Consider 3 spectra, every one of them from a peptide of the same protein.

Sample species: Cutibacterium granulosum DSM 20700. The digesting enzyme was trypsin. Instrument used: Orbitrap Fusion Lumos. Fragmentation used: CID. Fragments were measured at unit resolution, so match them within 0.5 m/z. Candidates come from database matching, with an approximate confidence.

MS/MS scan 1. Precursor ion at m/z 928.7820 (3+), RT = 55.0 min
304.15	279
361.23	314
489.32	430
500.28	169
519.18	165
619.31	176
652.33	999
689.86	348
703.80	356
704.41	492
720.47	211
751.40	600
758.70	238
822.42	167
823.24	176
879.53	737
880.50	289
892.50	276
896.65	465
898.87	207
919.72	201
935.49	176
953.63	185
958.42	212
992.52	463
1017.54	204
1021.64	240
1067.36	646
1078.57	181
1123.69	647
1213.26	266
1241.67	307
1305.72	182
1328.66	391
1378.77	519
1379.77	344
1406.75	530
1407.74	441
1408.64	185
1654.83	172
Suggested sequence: RSEVFTTAEDNQPSVMIQVYQGER
Certainty: secure
Other possibilities: none
Fragment matches: 304.15: y2; 361.23: y3; 489.32: y4; 619.31: b5; 652.33: y5; 689.86: b12^2; 703.80: y12^2; 720.47: b6; 751.40: y6; 822.42: b15-H2O^2; 879.53: y7; 880.50: y7 isotope; 892.50: b8; 953.63: b17^2; 992.52: y8; 1017.54: b18^2; 1021.64: b9; 1067.36: b19^2; 1123.69: y9; 1305.72: b23^2 or y23-H2O^2; 1378.77: b12; 1379.77: b12 isotope; 1406.75: y12; 1407.74: y12 isotope

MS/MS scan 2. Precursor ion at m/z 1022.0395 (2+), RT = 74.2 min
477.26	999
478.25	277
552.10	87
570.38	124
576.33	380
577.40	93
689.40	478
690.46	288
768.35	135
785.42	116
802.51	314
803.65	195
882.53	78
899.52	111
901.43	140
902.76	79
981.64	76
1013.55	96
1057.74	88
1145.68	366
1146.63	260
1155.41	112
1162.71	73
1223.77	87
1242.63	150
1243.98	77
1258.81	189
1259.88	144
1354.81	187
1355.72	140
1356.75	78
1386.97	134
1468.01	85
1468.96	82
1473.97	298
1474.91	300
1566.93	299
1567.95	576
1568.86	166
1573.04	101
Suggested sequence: DAGLNVSQIDEVILVGGSTR
Certainty: secure
Other possibilities: none
Fragment matches: 477.26: y5; 478.25: y5 isotope; 570.38: b6; 576.33: y6; 577.40: y6 isotope; 689.40: y7; 768.35: b8-NH3; 785.42: b8; 802.51: y8; 803.65: y8 isotope; 1145.68: y11; 1146.63: y11 isotope; 1258.81: y12; 1259.88: y12 isotope; 1354.81: b13; 1355.72: b13 isotope; 1386.97: y13; 1473.97: y14; 1474.91: y14 isotope; 1566.93: b15; 1573.04: y15

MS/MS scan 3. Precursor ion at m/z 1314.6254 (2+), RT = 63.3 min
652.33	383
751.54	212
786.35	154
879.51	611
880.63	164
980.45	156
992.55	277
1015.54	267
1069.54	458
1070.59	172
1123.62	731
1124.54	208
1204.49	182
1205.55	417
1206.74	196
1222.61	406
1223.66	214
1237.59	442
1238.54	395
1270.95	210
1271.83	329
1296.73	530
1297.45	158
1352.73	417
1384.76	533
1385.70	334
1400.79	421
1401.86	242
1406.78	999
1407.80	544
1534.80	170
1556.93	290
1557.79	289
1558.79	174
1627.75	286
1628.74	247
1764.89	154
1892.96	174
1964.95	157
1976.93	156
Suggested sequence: SEVFTTAEDNQPSVMIQVYQGER
Certainty: probable
Other possibilities: none
Fragment matches: 652.33: y5; 751.54: y6; 879.51: y7; 880.63: y7 isotope; 980.45: b9; 992.55: y8; 1123.62: y9; 1124.54: y9 isotope; 1204.49: b11-H2O; 1205.55: b11-NH3; 1206.74: b11-NH3 isotope; 1222.61: b11 or y10; 1406.78: y12; 1407.80: y12 isotope; 1534.80: y13; 1892.96: y16; 1976.93: b18

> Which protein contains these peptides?
Chaperone protein DnaK (dnaK, U1FCX6).

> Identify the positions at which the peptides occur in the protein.
DAGLNVSQIDEVILVGGSTR (298-317), RSEVFTTAEDNQPSVMIQVYQGER (394-417), SEVFTTAEDNQPSVMIQVYQGER (395-417).

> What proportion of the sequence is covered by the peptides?
In residues: 44 of 615, or 7%.